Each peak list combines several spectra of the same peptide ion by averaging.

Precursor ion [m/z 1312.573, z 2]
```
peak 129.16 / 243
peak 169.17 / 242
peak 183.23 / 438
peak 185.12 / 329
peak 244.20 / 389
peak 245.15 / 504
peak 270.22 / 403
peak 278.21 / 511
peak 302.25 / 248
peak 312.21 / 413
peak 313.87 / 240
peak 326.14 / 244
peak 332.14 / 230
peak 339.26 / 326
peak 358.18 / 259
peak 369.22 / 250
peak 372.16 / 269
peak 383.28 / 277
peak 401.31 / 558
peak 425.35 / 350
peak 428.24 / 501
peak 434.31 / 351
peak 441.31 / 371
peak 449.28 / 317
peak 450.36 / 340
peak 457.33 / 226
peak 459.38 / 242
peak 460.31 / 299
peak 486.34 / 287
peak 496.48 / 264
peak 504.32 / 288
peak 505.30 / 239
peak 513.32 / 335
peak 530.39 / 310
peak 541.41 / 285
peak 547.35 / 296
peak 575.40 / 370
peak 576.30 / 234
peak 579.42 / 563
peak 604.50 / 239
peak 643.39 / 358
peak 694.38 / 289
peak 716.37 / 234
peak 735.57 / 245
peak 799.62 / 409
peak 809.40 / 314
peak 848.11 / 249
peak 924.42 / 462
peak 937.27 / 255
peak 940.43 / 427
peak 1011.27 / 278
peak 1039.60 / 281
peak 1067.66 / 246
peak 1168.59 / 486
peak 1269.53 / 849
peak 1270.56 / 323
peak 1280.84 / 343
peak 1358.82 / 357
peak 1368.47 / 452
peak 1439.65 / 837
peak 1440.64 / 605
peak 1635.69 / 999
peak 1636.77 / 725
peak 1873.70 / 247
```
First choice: ALGDALFGPM(ox)PVAVTEDDDDEGDMK
Estimated confidence: very high
Mods: oxidation on M10
Chemical formula: C110H170N26O44S2
Calculated mass: 2623.1306 Da
Peak assignments:
1635.69,y15
1269.53,y11
1439.65,y13
1636.77,y15 M+1
1440.64,y13 M+1
579.42,y5
278.21,y2
428.24,b5
1168.59,y10
924.42,y8
1368.47,y12
940.43,y17^2+
450.36,y4
185.12,b2
339.26,b4-H2O
1270.56,y11 M+1
809.40,y7
694.38,y6
541.41,b6
1039.60,y9
129.16,y1-H2O

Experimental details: Derived from Zea mays. MS2 fragmentation method: HCD. Expect fragment mass errors of up to 0.5 m/z.